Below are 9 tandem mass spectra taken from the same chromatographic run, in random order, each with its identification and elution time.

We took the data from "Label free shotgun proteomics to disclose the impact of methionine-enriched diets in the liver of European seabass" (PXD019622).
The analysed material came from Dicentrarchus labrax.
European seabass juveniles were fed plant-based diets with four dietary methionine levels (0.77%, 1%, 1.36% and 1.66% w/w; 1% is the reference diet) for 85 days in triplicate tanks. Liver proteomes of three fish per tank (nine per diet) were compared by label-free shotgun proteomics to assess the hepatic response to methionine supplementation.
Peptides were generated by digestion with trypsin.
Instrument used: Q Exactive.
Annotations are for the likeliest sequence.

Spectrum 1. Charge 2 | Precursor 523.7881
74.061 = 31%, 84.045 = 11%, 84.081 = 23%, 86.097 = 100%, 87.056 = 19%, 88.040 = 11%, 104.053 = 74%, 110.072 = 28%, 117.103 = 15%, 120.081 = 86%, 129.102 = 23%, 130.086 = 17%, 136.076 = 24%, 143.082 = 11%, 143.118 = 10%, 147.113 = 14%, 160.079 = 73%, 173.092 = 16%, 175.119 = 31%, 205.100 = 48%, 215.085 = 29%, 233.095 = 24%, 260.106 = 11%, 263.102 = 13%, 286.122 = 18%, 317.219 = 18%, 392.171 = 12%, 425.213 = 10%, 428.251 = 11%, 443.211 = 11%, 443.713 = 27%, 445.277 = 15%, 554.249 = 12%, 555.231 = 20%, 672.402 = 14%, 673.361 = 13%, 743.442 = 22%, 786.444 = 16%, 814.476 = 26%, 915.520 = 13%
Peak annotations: y1+ = 147.113; y3+ = 317.219; y4+ = 445.277; y6+ = 672.402; y7+ = 743.442; y8+ = 814.476; y9+ = 915.520; b2+ = 233.095; y1-H2O+ = 129.102; y1-NH3+ = 130.086; y4-NH3+ = 428.251; b2-H2O+ = 215.085; b3-H2O+ = 286.122; a2+ = 205.100; int(AA) = 143.082; int(TA) = 173.092; immonium T = 74.061; immonium Q-NH3 = 84.045; immonium K-NH3 = 84.081; immonium L/I = 86.097; immonium N = 87.056; immonium M = 104.053
Best hit: MTAANLQGLK (confident, 99%)
Elution time: 46.0 minutes

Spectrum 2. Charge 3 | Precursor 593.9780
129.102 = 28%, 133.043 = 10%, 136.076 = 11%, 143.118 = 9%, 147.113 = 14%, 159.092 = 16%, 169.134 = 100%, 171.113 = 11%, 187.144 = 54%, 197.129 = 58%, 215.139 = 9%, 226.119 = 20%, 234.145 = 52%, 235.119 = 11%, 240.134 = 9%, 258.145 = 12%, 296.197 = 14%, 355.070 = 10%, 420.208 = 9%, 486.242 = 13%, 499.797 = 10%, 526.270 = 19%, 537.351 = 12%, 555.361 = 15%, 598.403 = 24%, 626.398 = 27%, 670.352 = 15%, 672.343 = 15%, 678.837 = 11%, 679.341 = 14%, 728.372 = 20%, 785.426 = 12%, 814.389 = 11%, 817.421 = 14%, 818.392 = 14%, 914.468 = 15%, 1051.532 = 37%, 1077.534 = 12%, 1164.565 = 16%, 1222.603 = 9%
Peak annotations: y1+ = 147.113; y2+ = 234.145; y4+ = 420.208; y6+ = 670.352; y7+ = 817.421; y9+ = 1051.532; y9++ = 526.270; y12++ = 678.837; y13++ = 728.372; b3+ = 226.119; y1-H2O+ = 129.102; y5-H2O++ = 258.145; int(PVV) = 296.197; y12++ isotope = 679.341
Best hit: GAPVVASFPHFHLADSK (confident, 99%)
Elution time: 75.9 minutes

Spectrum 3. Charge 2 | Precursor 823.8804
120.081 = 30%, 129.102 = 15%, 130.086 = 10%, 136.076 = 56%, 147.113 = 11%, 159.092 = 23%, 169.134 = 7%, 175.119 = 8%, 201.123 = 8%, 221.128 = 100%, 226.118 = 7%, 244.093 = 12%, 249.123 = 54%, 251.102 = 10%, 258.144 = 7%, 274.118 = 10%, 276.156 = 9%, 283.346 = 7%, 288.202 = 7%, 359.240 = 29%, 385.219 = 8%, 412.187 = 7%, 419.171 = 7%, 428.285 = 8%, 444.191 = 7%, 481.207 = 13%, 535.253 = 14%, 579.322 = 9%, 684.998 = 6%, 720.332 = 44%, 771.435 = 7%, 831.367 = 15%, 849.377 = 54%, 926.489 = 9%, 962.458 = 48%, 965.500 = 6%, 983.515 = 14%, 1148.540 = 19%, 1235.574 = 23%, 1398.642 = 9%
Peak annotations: y1+ = 147.113; y2+ = 276.156; y4+ = 535.253; y6+ = 720.332; y7+ = 849.377; y8+ = 962.458; y9+ = 1148.540; y10+ = 1235.574; y11+ = 1398.642; b2+ = 249.123; b3+ = 412.187; y1-H2O+ = 129.102; y1-NH3+ = 130.086; y2-H2O+ = 258.144; y7-H2O+ = 831.367; b4-H2O+ = 481.207; a2+ = 221.128; int(YS) = 251.102; int(SW) = 274.118; immonium F = 120.081; immonium Y = 136.076; immonium W = 159.092
Best hit: TFYSWLEGQC(cam)VEK (confident, 99%)
Elution time: 108.9 minutes

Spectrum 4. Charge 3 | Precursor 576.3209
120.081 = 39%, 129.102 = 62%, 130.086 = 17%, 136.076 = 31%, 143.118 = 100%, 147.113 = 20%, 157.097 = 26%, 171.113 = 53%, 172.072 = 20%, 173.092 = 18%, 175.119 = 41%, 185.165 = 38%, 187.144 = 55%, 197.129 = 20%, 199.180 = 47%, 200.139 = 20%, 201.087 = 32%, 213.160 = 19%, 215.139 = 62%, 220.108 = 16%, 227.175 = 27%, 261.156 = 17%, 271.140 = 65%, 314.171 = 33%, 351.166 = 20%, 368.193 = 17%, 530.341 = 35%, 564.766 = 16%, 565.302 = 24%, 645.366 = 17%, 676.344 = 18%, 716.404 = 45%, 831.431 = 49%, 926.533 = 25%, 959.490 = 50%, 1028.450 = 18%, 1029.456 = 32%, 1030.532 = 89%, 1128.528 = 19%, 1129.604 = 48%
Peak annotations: y1+ = 175.119; y4+ = 530.341; y5+ = 645.366; y6+ = 716.404; y7+ = 831.431; y8+ = 959.490; y9+ = 1030.532; y10+ = 1129.604; y10++ = 565.302; b2+ = 157.097; b3+ = 271.140; y3-NH3++ = 200.139; a2+ = 129.102; int(VA-CO) = 143.118; int(VA) = 171.113; int(GN) = 172.072; int(IV-CO) = 185.165; int(LT-CO) = 187.144; int(LT-H2O) = 197.129; int(IV) = 213.160; int(LT) = 215.139
Best hit: VGNLTIVAQDADNLKR (confident, 99%)
Elution time: 64.9 minutes

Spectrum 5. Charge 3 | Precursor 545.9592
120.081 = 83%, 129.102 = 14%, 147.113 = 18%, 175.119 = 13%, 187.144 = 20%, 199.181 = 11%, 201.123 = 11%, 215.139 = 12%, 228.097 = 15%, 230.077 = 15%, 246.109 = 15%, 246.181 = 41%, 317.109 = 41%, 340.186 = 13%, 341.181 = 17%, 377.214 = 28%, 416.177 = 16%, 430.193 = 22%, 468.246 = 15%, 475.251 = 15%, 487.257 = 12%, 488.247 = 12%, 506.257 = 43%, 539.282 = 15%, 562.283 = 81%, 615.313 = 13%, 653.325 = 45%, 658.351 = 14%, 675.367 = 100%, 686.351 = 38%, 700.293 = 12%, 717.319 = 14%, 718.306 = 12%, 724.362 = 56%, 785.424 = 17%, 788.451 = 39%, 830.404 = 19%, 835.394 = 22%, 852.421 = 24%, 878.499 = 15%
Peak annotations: y1+ = 147.113; y2+ = 246.181; y4+ = 475.251; y5+ = 562.283; y6+ = 675.367; y7+ = 788.451; b3+ = 246.109; b5+ = 506.257; y1-H2O+ = 129.102; b3-H2O+ = 228.097; b4-H2O+ = 341.181; b5-H2O+ = 488.247; b7-H2O+ = 717.319; b7-NH3+ = 718.306; b8-H2O+ = 830.404; int(TI-CO) = 187.144; int(IS) = 201.123; int(TI) = 215.139; int(DN) = 230.077; int(SND) = 317.109; int(SNDV) = 416.177; int(ISND) = 430.193; immonium F = 120.081
Best hit: SGTIFDNLLISNDVK (confident, 99%)
Elution time: 129.6 minutes

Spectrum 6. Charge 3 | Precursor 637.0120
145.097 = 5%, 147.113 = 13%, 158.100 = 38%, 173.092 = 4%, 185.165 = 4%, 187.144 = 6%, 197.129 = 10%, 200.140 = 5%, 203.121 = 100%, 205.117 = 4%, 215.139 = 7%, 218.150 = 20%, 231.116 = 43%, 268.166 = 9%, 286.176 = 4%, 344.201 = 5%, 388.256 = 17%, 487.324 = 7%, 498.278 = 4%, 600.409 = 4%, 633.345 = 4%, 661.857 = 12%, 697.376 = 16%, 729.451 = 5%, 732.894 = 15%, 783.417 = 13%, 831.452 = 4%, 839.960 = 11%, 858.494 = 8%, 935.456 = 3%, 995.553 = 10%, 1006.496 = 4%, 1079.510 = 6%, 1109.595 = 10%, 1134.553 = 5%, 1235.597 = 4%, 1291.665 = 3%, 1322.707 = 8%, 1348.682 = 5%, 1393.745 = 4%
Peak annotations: y1+ = 147.113; y2+ = 218.150; y4+ = 388.256; y5+ = 487.324; y6+ = 600.409; y7+ = 729.451; y8+ = 858.494; y9+ = 995.553; y9++ = 498.278; y10+ = 1109.595; y12++ = 633.345; y13+ = 1322.707; y13++ = 661.857; y14+ = 1393.745; y14++ = 697.376; y15++ = 732.894; y16++ = 783.417; y17++ = 839.960; b2+ = 231.116; b3+ = 344.201; y2-H2O+ = 200.140; y17-NH3++ = 831.452; a2+ = 203.121; int(TA-CO) = 145.097; int(TA) = 173.092; int(LT-CO) = 187.144; int(LT-H2O) = 197.129; int(LT) = 215.139; int(LTA-H2O) = 268.166; int(LTA) = 286.176
Best hit: MVLTAAGGVNHEELVGLAK (confident, 99%)
Elution time: 78.7 minutes

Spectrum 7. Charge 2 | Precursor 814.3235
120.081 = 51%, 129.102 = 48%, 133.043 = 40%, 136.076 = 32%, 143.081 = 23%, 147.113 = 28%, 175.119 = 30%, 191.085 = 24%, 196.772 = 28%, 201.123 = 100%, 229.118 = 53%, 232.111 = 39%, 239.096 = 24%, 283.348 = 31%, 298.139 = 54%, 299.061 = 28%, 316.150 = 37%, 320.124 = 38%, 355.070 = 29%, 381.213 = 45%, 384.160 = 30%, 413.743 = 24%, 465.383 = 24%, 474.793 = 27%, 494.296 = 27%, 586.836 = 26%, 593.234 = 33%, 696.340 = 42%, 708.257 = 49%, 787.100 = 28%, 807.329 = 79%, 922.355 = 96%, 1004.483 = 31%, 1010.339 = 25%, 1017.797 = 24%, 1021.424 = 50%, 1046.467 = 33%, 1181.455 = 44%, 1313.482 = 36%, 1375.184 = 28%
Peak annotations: y1+ = 175.119; y4+ = 593.234; y5+ = 708.257; y6+ = 807.329; y7+ = 922.355; y8+ = 1021.424; y9+ = 1181.455; b2+ = 229.118; b3+ = 316.150; b3-H2O+ = 298.139; a2+ = 201.123; immonium C(cam) = 133.043
Best hit: DLSMC(cam)VDVDEC(cam)ER (confident, 99%)
Elution time: 81.2 minutes

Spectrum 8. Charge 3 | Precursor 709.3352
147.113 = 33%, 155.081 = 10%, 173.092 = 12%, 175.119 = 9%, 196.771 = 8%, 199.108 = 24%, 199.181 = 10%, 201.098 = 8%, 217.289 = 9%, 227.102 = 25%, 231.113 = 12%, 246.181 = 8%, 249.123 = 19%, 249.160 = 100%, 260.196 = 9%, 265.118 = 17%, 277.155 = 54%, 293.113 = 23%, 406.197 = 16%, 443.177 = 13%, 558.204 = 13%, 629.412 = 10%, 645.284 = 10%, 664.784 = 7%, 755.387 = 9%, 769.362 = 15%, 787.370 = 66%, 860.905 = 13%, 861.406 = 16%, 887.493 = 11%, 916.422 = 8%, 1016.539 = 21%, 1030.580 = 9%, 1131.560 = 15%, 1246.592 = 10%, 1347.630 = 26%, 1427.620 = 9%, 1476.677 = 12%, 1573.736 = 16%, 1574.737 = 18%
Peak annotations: y1+ = 147.113; y2+ = 246.181; y5+ = 629.412; y7+ = 887.493; y8+ = 1016.539; y9+ = 1131.560; y10+ = 1246.592; y11+ = 1347.630; y12+ = 1476.677; y13+ = 1573.736; y13++ = 787.370; y14++ = 860.905; b2+ = 277.155; b3+ = 406.197; y15-H2O++ = 916.422; a2+ = 249.160; int(PE-CO) = 199.108; int(PE) = 227.102; int(YE-CO) = 265.118; int(YE) = 293.113; int(PETD) = 443.177; int(PETDD) = 558.204; y14++ isotope = 861.406; y13+ isotope = 1574.737
Best hit: IYEFPETDDEEENRLVK (confident, 99%)
Elution time: 75.7 minutes

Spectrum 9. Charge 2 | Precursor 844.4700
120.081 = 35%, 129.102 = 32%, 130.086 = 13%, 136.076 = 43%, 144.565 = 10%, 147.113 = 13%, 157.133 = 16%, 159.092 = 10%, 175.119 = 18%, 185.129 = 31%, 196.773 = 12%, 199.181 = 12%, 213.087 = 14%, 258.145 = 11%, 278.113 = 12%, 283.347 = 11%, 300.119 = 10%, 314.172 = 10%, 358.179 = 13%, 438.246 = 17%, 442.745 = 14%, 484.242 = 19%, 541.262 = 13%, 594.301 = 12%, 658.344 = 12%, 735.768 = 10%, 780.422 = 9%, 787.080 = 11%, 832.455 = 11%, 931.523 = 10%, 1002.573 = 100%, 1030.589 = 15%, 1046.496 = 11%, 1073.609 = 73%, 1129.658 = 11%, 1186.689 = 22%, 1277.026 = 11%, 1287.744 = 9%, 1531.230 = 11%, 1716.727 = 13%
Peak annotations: y1+ = 175.119; y5+ = 594.301; y9+ = 1002.573; y10+ = 1073.609; y11+ = 1186.689; y12+ = 1287.744; b2+ = 185.129; b3+ = 314.172; b5-H2O+ = 484.242; a2+ = 157.133; immonium F = 120.081
Best hit: ALESTIAPIVVFASNR (confident, 99%)
Elution time: 124.7 minutes